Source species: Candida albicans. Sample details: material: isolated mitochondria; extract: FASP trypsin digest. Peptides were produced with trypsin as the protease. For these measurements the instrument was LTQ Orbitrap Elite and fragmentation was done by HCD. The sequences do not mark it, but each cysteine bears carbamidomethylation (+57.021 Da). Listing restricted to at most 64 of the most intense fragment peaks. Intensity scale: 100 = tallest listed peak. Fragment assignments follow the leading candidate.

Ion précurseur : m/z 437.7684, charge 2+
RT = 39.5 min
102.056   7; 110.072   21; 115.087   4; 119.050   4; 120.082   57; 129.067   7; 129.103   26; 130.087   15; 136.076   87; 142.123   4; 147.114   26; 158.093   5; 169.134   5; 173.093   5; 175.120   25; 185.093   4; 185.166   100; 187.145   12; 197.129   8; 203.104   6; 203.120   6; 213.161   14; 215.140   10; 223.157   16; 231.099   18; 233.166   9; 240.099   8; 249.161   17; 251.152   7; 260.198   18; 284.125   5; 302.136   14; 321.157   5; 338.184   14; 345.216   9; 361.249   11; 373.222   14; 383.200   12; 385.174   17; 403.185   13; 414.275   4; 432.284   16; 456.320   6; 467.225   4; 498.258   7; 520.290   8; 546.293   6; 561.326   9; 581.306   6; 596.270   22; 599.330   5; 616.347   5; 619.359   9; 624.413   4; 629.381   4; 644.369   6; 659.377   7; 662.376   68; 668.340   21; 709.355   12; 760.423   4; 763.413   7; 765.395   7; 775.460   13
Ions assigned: 147.114 (y1), 260.198 (y2), 361.249 (y3), 432.284 (y4), 561.326 (y5), 662.376 (y6), 775.460 (y7), 213.161 (b2), 129.103 (y1-H2O), 130.087 (y1-NH3), 414.275 (y4-H2O), 644.369 (y6-H2O), 185.166 (a2), 284.125 (int. TEA-H2O), 302.136 (int. TEA), 403.185 (int. TEAT), 102.056 (E immonium)
Likeliest peptide: VITEATLK [99%]
Species: Candida albicans
Order not shown by the fragments: none